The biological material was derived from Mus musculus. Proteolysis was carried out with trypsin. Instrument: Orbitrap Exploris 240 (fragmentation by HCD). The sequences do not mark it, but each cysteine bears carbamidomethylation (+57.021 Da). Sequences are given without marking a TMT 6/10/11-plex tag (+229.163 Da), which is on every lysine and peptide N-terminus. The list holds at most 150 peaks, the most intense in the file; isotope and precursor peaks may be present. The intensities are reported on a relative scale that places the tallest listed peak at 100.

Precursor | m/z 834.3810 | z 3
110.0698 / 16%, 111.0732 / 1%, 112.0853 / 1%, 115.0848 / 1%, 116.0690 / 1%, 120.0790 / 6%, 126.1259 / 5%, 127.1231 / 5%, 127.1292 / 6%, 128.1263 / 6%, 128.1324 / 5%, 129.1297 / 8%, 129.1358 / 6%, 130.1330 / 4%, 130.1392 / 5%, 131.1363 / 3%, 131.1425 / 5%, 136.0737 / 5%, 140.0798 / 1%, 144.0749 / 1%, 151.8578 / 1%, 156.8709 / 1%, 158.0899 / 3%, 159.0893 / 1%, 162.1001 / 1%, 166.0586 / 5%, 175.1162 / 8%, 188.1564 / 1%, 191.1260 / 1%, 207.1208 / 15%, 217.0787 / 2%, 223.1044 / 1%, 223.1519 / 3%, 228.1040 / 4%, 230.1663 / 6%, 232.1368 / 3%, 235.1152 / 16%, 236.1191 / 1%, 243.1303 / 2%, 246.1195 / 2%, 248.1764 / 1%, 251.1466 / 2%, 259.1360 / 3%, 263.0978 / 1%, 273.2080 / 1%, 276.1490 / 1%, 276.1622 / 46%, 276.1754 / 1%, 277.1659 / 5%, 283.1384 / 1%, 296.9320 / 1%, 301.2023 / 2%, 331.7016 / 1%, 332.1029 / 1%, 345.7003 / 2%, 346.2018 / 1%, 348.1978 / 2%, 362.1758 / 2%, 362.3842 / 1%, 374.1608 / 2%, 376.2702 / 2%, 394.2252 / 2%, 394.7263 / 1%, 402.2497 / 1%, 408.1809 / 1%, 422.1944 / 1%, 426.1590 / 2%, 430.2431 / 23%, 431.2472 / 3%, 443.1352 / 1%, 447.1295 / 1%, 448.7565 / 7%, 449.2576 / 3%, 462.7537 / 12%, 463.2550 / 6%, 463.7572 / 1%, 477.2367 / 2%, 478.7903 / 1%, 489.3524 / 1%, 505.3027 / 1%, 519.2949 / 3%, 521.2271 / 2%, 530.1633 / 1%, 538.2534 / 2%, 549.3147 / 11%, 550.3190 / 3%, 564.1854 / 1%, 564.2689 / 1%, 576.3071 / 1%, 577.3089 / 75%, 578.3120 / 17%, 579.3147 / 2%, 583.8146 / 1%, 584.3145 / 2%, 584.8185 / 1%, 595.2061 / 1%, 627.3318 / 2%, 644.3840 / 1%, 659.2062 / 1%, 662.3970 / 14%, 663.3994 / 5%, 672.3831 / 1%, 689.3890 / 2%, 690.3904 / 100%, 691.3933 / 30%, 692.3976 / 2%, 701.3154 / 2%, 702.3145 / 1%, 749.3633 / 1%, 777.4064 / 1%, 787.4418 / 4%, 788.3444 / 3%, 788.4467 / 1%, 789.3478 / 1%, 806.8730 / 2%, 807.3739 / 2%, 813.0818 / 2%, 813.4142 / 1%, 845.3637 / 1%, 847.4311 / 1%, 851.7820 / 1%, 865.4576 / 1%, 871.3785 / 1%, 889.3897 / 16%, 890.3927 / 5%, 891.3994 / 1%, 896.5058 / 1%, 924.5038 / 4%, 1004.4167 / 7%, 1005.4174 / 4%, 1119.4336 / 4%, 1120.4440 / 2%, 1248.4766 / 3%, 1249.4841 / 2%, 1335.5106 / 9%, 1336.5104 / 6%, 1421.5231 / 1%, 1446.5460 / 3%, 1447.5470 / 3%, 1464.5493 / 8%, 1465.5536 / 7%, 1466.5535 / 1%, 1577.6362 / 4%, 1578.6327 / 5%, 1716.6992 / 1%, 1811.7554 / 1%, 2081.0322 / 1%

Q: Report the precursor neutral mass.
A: 2500.121 Da, calculated as (m/z − 1.00728) × 3.

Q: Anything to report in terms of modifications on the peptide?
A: No modification to report.

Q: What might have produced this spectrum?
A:
1. AEFIPHLESEDDTSYFDTR | 99%

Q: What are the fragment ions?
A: b4 = 690.3904, b3 = 577.3089, y2 = 276.1622, b4 isotope = 691.3933, b2 = 430.2431, b3 isotope = 578.3120, int PH = 235.1152, y7 = 889.3897, immonium H = 110.0698, int PH-28 = 207.1208, a4 = 662.3970, b6^2 = 462.7537, a3 = 549.3147, y11 = 1335.5106, y12 = 1464.5493, reporter = 129.1297, y1 = 175.1162, y8 = 1004.4167, y12 isotope = 1465.5536, reporter = 128.1263, b6^2 isotope = 463.2550, reporter = 127.1292, y11 isotope = 1336.5104, cleaved tag = 230.1663, immonium F = 120.0790, reporter = 129.1358, reporter = 128.1324, y7 isotope = 890.3927, immonium Y = 136.0737, a4 isotope = 663.3994, reporter = 131.1425, y2 isotope = 277.1659, reporter = 127.1231, reporter = 126.1259, reporter = 130.1392, y13 isotope = 1578.6327, reporter = 130.1330, b6 = 924.5038, y8 isotope = 1005.4174, y9 = 1119.4336, b5 = 787.4418, y13 = 1577.6362, y2-17 = 259.1360, y12-18 = 1446.5460, y10 = 1248.4766, reporter = 131.1363, b7^2 = 519.2949, b2 isotope = 431.2472, a3 isotope = 550.3190, y6 = 788.3444, y12-18 isotope = 1447.5470, int HL-28 = 223.1519, y1-17 = 158.0899, y9 isotope = 1120.4440, b1 = 301.2023, b4 2nd isotope = 692.3976, y4 = 538.2534, int HL = 251.1466, int IPH = 348.1978, int LE = 243.1303, y5 = 701.3154, int YFD = 426.1590, y10 isotope = 1249.4841, b12^2 isotope = 807.3739, int ES = 217.0787, b3 2nd isotope = 579.3147, y3-17 = 374.1608, b9^2 = 627.3318, y4-17 = 521.2271, b12^2 = 806.8730, int PHLE = 477.2367, a2 = 402.2497, a6 = 896.5058, int PH isotope = 236.1191, a1 = 273.2080, b8^2 = 583.8146, y12 2nd isotope = 1466.5535, b5 isotope = 788.4467, y7 2nd isotope = 891.3994, b4-18 = 672.3831, immonium R-17 = 112.0853, b11^2 = 749.3633, y7-18 = 871.3785, y15 = 1811.7554, y6 isotope = 789.3478, b6^2 2nd isotope = 463.7572, int PHLES = 564.2689, y5 isotope = 702.3145, int SEDD = 447.1295, int FD = 263.0978, int SED = 332.1029, immonium H isotope = 111.0732

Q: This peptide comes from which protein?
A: Microtubule-associated serine/threonine-protein kinase 1 (Mast1, Q9R1L5), residues 662 to 680.

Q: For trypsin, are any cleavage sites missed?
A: No site was missed.

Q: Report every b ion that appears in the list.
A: b1, b2, b3, b4, b5, b6, b7, b8, b9, b11 and b12.